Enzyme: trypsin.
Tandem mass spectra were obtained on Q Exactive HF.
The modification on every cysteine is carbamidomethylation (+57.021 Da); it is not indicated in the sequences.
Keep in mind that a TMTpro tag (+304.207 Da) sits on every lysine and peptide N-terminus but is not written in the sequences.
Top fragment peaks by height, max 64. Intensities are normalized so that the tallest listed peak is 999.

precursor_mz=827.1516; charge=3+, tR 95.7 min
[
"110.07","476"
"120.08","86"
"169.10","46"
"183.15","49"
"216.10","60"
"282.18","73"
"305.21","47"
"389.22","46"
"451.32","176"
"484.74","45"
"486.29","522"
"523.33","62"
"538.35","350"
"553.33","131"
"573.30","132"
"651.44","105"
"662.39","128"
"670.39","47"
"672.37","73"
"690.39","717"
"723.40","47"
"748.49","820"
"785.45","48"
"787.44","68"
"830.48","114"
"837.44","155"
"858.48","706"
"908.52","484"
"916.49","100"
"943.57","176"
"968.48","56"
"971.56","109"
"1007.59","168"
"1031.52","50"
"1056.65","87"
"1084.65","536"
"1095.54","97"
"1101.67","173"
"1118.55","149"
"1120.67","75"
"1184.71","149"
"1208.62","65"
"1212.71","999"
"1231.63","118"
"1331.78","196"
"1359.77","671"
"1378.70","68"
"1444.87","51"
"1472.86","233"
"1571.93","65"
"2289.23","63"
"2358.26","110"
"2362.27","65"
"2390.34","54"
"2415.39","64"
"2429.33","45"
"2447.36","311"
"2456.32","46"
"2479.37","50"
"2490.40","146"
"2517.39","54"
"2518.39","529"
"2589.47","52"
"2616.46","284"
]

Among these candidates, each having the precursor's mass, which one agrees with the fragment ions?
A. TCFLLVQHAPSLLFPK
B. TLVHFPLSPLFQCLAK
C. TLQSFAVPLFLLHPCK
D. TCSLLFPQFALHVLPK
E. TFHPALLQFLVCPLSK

Pick E, TFHPALLQFLVCPLSK.

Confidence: 0.99
Annotation:
ion	m/z
imm(H)	110.07
imm(F)	120.08
PA internal	169.10
PAL internal	282.18
tag ion	305.21
LQF internal	389.22
y1	451.32
b6²⁺	486.29
PALLQ internal	523.33
y2	538.35
b2	553.33
y3	651.44
a3	662.39
PALLQF internal	670.39
b3	690.39
y4	748.49
b4	787.44
a5	830.48
b5	858.48
y5	908.52
a6	943.57
b6	971.56
y6	1007.59
a7	1056.65
b7	1084.65
y7	1120.67
a8	1184.71
b8	1212.71
a9	1331.78
b9	1359.77
a10	1444.87
b10	1472.86
b11	1571.93